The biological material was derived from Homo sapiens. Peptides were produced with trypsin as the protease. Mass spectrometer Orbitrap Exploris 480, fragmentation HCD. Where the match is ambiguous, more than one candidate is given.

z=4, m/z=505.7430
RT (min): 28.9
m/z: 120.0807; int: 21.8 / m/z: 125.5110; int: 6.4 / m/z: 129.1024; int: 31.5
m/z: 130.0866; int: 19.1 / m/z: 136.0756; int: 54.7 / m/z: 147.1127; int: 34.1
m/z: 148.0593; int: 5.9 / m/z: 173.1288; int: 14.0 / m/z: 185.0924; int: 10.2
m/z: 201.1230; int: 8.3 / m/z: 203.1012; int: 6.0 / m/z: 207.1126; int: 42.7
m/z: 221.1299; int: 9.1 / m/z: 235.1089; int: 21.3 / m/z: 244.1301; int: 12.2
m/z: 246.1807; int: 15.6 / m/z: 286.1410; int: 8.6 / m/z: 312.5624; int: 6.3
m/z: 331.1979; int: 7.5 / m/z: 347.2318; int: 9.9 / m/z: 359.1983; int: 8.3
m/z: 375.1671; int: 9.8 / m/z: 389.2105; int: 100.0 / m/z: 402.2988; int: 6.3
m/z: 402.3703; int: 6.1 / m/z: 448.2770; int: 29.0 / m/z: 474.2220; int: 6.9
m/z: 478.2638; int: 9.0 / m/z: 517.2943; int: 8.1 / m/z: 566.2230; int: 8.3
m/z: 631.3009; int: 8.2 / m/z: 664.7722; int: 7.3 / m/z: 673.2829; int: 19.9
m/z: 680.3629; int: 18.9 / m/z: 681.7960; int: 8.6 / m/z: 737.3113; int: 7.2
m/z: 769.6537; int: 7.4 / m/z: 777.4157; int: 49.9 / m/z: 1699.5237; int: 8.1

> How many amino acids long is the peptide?
It contains 17 residues.

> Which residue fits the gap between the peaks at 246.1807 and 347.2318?
Spacing 101.0511 -> threonine (T), residue mass 101.0477.

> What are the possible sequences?
1. KDTEEEDFHVDQVTTVK	99%

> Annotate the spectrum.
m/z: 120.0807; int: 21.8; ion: immonium F / m/z: 125.5110; int: 6.4; ion: ? / m/z: 129.1024; int: 31.5; ion: y1-H2O
m/z: 130.0866; int: 19.1; ion: y1-NH3 / m/z: 136.0756; int: 54.7; ion: ? / m/z: 147.1127; int: 34.1; ion: y1
m/z: 148.0593; int: 5.9; ion: ? / m/z: 173.1288; int: 14.0; ion: ? / m/z: 185.0924; int: 10.2; ion: ?
m/z: 201.1230; int: 8.3; ion: ? / m/z: 203.1012; int: 6.0; ion: ? / m/z: 207.1126; int: 42.7; ion: ?
m/z: 221.1299; int: 9.1; ion: ? / m/z: 235.1089; int: 21.3; ion: ? / m/z: 244.1301; int: 12.2; ion: b2
m/z: 246.1807; int: 15.6; ion: y2 / m/z: 286.1410; int: 8.6; ion: ? / m/z: 312.5624; int: 6.3; ion: ?
m/z: 331.1979; int: 7.5; ion: ? / m/z: 347.2318; int: 9.9; ion: y3 / m/z: 359.1983; int: 8.3; ion: ?
m/z: 375.1671; int: 9.8; ion: ? / m/z: 389.2105; int: 100.0; ion: ? / m/z: 402.2988; int: 6.3; ion: ?
m/z: 402.3703; int: 6.1; ion: ? / m/z: 448.2770; int: 29.0; ion: y4 / m/z: 474.2220; int: 6.9; ion: b4
m/z: 478.2638; int: 9.0; ion: ? / m/z: 517.2943; int: 8.1; ion: ? / m/z: 566.2230; int: 8.3; ion: b9 2+
m/z: 631.3009; int: 8.2; ion: y16 3+ / m/z: 664.7722; int: 7.3; ion: b11-NH3 2+ / m/z: 673.2829; int: 19.9; ion: b11 2+
m/z: 680.3629; int: 18.9; ion: ? / m/z: 681.7960; int: 8.6; ion: ? / m/z: 737.3113; int: 7.2; ion: b12 2+
m/z: 769.6537; int: 7.4; ion: ? / m/z: 777.4157; int: 49.9; ion: ? / m/z: 1699.5237; int: 8.1; ion: ?

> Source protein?
Alpha-1-antitrypsin (SERPINA1, P01009), residues 225 to 241.

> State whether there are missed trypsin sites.
1: after K1.